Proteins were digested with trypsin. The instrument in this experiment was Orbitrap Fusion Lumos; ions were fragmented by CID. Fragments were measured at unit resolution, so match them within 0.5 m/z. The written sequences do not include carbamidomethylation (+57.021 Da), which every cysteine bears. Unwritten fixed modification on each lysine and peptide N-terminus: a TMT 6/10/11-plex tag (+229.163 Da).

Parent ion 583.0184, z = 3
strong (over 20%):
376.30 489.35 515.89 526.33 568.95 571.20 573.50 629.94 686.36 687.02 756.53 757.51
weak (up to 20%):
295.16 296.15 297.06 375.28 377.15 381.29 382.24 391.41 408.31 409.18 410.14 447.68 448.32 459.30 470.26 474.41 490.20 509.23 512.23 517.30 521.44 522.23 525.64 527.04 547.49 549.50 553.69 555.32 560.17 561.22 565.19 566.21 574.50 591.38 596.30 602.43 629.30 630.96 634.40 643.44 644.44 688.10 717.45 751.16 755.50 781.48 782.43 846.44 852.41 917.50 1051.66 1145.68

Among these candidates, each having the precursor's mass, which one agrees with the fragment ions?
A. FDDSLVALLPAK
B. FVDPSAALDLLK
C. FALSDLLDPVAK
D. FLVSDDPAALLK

Candidate B: FVDPSAALDLLK.

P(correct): 99%
Peak labels: y1 (376.30); a2 (448.32); b7 2+ (459.30); y2 (489.35); y2 M+1 (490.20); b8 2+ (515.89); b9 2+ (573.50); b3 (591.38); y3 (602.43); b10 2+ (629.94); b11 2+ or y11 2+ (686.36); y4 (717.45); b6 (846.44); b7 (917.50); b9 (1145.68)